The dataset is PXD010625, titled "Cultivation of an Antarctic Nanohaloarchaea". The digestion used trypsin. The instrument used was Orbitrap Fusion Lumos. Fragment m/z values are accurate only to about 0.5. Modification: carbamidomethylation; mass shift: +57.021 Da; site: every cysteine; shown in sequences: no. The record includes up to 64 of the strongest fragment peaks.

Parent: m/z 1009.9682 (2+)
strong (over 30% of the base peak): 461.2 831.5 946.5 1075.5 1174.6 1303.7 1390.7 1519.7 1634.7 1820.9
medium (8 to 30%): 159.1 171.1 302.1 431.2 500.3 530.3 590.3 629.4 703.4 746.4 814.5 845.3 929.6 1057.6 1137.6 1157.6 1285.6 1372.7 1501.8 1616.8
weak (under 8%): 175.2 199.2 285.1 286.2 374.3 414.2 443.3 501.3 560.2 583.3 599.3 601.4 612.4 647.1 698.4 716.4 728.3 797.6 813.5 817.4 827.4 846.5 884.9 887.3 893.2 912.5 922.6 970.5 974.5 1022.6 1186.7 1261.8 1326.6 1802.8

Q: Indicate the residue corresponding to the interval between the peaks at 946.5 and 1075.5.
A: The difference is 129.0, which corresponds to glutamate (E), residue mass 129.0.

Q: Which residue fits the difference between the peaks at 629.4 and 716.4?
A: The match is serine (S): gap 87.0, residue mass 87.0.

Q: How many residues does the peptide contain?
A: Its length is 17 residues.

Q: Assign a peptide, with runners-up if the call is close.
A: VVWDESEVEDQLESAQR
Confidence: firm, 99%

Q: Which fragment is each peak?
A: 159.1 (imm W) | 171.1 (a2) | 175.2 (y1) | 199.2 (b2) | 374.3 (y3) | 443.3 (y4-18) | 461.2 (y4) | 500.3 (b4) | 501.3 (b4 iso1) | 590.3 (y5) | 601.4 (a5) | 612.4 (b5-17) | 629.4 (b5) | 698.4 (b6-18) | 703.4 (y6) | 716.4 (b6) | 813.5 (y7-18) | 814.5 (y7-17) | 817.4 (a7) | 827.4 (b7-18) | 831.5 (y7) | 845.3 (b7) | 929.6 (y8-17) | 946.5 (y8) | 1057.6 (y9-18) | 1075.5 (y9) | 1157.6 (y10-17) | 1174.6 (y10) | 1285.6 (y11-18) | 1303.7 (y11) | 1372.7 (y12-18) | 1390.7 (y12) | 1501.8 (y13-18) | 1519.7 (y13) | 1616.8 (y14-18) | 1634.7 (y14) | 1802.8 (y15-18) | 1820.9 (y15)

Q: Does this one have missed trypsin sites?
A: No site was missed.

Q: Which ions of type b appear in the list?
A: b2, b4, b5, b6 and b7.

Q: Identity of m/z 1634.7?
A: Peak m/z 1634.7 -> y14: the last 14 residues (DESEVEDQLESAQR), charge 1+.